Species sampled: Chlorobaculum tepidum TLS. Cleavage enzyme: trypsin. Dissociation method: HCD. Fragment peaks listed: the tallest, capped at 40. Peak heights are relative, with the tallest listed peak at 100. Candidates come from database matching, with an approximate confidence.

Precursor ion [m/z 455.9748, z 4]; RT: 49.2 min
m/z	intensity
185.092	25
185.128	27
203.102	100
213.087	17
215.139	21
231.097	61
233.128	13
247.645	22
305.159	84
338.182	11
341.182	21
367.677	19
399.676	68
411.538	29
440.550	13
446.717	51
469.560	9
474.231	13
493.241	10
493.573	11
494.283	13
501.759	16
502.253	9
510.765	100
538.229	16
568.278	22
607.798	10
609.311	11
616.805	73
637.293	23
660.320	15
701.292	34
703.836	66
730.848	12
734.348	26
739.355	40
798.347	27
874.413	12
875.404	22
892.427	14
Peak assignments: 338.182 [y2], 494.283 [y3], 247.645 [y3++], 609.311 [y4], 305.159 [y4++], 892.427 [y7], 446.717 [y7++], 510.765 [y8++], 568.278 [y9++], 616.805 [y10++], 411.538 [y10+++], 660.320 [y11++], 440.550 [y11+++], 703.836 [y12++], 469.560 [y12+++], 739.355 [y13++], 493.241 [y13+++], 231.097 [b2], 502.253 [b5], 874.413 [y7-H2O], 875.404 [y7-NH3], 501.759 [y8-H2O++], 607.798 [y10-H2O++], 730.848 [y13-NH3++], 213.087 [b2-H2O], 203.102 [a2], 185.092 [internal SP], 185.128 [internal LA], 341.182 [internal PDK], 493.573 [y13+++ isotope]
Ranking:
1. TELASSPDKPADDRYR 99%
PTMs: none | Calculated mass: 1819.8701 Da | Precursor error: +0.0 ppm | Cleavages seen: 11 of 15 | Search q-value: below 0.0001 | Species: Chlorobaculum tepidum | Neutral mass: 1819.870 Da | Order not fixed by the main ion series: T1-E2, P10-D12, Y15-R16